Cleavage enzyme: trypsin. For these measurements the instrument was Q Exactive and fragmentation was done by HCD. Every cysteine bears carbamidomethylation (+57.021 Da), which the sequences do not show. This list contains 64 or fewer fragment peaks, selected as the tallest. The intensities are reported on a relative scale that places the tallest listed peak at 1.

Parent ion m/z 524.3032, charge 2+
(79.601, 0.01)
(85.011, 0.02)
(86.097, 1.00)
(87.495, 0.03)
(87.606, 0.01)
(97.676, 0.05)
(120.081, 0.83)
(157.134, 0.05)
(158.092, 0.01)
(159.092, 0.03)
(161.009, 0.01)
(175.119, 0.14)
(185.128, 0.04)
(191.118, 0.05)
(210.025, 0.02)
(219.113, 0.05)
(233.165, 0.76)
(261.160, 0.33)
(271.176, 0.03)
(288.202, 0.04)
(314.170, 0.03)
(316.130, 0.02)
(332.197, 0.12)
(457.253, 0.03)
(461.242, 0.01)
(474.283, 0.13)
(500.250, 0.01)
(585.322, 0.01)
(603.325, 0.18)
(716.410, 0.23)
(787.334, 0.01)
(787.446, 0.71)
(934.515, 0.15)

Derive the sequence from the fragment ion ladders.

Precursor: m/z 524.3032; charge: 2+; neutral mass: 1046.592 Da.

y series from the C-terminal end, starting value H2O + H+ (19.018):
y1 175.119: +156.101 = R
y2 288.202: +113.083 = L/I
y3 474.283: +186.081 = W
y4 603.325: +129.042 = E
y5 716.410: +113.085 = L/I
y6 787.446: +71.036 = A
y7 934.515: +147.069 = F
From: last y ion; to: whole peptide (MH+); difference: 113.08 = L/I

b fragments, read from the N-terminus, starting with one proton (1.007):
b2 261.160: +260.153 = a gap, perhaps F + L/I
b3 332.197: +71.037 = A

Answer: the peptide is LFALEWIR, with calculated mass 1046.591 Da. The steps do not tell L from I, so the letters chosen there are not shown by the ladders.

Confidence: confident, 99%
Annotated peaks: 86.097: immonium L/I; 120.081: immonium F; 157.134: internal AL-CO; 158.092: y1-NH3+; 159.092: immonium W; 175.119: y1+; 185.128: internal AL; 191.118: internal FA-CO; 219.113: internal FA; 233.165: a2+; 261.160: b2+; 271.176: y2-NH3+; 288.202: y2+; 314.170: internal ALE; 316.130: internal EW; 332.197: b3+; 457.253: y3-NH3+; 461.242: internal FALE; 474.283: y3+; 500.250: internal ALEW; 603.325: y4+; 716.410: y5+; 787.446: y6+; 934.515: y7+